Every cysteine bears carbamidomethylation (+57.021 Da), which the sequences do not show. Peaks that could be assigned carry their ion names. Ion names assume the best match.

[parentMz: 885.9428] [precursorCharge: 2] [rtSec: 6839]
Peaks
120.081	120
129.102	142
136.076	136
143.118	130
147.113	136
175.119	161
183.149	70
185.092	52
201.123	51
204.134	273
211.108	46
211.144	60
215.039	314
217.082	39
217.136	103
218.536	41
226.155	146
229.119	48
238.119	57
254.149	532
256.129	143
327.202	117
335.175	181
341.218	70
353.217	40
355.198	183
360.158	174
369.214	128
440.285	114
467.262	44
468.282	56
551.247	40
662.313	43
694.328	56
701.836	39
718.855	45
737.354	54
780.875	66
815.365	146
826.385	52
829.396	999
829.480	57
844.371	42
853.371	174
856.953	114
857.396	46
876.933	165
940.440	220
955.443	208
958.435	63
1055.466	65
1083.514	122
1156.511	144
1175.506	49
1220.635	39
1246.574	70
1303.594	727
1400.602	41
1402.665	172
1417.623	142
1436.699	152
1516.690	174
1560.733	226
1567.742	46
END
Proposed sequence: not identified

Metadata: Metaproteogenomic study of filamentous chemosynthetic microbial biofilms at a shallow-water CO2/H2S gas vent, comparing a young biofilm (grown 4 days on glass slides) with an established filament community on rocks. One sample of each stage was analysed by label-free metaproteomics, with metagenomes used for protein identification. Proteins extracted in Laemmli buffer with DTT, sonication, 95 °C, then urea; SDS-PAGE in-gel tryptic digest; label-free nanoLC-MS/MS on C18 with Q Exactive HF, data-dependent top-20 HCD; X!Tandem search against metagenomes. Recorded for this sample: organism: microbial mat metagenome (Epsilon- and Gammaproteobacteria); material: filamentous microbial biofilm; setting: shallow-water marine gas vent, about 3 m depth; extract: total protein, Laemmli buffer and urea, in-gel trypsin digest; method: label-free nanoLC-MS/MS, C18, Q Exactive HF, data-dependent acquisition. The protein sample was treated with trypsin for digestion.